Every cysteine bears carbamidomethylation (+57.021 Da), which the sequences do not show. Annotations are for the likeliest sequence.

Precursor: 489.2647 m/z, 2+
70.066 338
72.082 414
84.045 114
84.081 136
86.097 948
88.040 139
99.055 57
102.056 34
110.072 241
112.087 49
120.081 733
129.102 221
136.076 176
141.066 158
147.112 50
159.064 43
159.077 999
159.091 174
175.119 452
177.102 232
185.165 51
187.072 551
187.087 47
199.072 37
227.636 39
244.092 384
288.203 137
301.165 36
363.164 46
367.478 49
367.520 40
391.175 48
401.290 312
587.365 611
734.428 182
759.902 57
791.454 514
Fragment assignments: 175.119 y1+; 288.203 y2+; 401.290 y3+; 587.365 y4+; 734.428 y5+; 791.454 y6+; 187.072 b2+; 244.092 b3+; 88.040 a1+; 159.077 a2+; 391.175 internal-GFW; 86.097 imm L/I; 112.087 imm R-NH3; 120.081 imm F; 159.091 imm W
Likeliest peptide: DAGFWLLR (firm)
Mods: none | Theoretical neutral mass: 976.5131 Da | Precursor mass error: +1.8 ppm | Matched intensity: 70% | Cleavages seen: 6 of 7 | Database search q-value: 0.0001 | Taxon: Myxococcus xanthus

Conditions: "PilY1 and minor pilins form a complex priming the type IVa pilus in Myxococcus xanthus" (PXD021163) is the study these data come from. Sample species: Myxococcus xanthus DK 1622. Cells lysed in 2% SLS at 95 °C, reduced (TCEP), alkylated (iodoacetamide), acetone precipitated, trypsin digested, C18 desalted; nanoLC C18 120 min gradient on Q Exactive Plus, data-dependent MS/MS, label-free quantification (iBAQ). Sample conditions: strain: DK1622 derivative. Proteins were cut into peptides with trypsin.